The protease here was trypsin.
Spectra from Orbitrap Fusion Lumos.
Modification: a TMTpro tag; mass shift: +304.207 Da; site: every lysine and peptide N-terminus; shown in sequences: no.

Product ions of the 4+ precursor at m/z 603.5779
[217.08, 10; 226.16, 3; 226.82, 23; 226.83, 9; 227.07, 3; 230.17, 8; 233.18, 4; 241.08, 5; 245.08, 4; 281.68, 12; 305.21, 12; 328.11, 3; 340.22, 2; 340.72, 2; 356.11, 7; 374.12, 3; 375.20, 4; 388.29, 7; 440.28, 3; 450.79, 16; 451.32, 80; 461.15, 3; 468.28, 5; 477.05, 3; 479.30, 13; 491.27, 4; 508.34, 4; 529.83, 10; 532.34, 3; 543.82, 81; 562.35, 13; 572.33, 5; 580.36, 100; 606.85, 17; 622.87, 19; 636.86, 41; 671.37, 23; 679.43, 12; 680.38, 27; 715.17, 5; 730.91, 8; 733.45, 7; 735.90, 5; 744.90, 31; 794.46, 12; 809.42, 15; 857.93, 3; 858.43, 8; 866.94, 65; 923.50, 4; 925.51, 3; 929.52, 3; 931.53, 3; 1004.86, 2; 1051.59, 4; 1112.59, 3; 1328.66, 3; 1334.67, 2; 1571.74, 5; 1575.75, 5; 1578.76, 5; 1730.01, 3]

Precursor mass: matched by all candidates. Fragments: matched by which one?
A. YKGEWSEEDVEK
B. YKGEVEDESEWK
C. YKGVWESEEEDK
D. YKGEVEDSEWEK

A - YKGEWSEEDVEK. b and y ion matches: 16 for A, 6 for B, 5 for C and 7 for D.

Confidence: confident, 99%
Peak labels: int SE 217.08, y1 2+ 226.16, int ED-H2O 227.07, int ED 245.08, y2-H2O 2+ 281.68, tag ion 305.21, y3 2+ 340.22, int EED-H2O 356.11, int EED 374.12, a1 440.28, b2 2+ 450.79, y1 451.32, int SEED 461.15, b1 468.28, b3 2+ 479.30, b4 2+ 543.82, y2-H2O 562.35, y2 580.36, b5 2+ 636.86, b6-H2O 2+ 671.37, y3 679.43, b6 2+ 680.38, b7-H2O 2+ 735.90, b7 2+ 744.90, y4 794.46, b8 2+ 809.42, b9-H2O 2+ 857.93, b9 2+ 866.94, y5 923.50